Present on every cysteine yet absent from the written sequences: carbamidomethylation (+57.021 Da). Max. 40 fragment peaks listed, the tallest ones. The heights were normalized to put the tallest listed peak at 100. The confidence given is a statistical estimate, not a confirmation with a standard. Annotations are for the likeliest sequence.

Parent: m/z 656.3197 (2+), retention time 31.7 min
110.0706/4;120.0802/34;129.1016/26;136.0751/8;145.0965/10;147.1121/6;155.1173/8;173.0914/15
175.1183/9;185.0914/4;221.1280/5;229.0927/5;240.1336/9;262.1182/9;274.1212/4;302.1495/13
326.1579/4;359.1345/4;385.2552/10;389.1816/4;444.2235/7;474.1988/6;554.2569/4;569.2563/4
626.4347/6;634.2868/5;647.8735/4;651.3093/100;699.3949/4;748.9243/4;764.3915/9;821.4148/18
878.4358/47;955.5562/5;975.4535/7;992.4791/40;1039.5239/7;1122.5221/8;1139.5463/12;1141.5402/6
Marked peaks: 120.08 F immonium; 145.10 a2; 173.09 b2; 175.12 y1; 229.09 int NGG; 262.12 int FN; 302.15 b3-H2O; 474.20 b5-NH3; 634.29 y5-NH3; 651.31 y5; 764.39 y6; 821.41 y7; 878.44 y8; 975.45 y9-NH3; 992.48 y9; 1122.52 y10-NH3; 1139.55 y10
Likeliest peptide: ATFNGGLP[+15.9949]SFER, tentative, 45%
Precursor neutral mass: 1310.625 Da

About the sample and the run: Material from Prevotella intermedia ATCC 25611 = DSM 20706 was analysed. Cells lysed and fractionated; SDS-PAGE into 12 gel segments, in-gel trypsin digestion; Dionex UHPLC with Orbitrap Fusion Lumos, FAIMS, HCD/CID/ETD/EThcD. Experimental condition: strain: ATCC 25611. The enzyme used for digestion was trypsin. These spectra were measured on Orbitrap Fusion Lumos.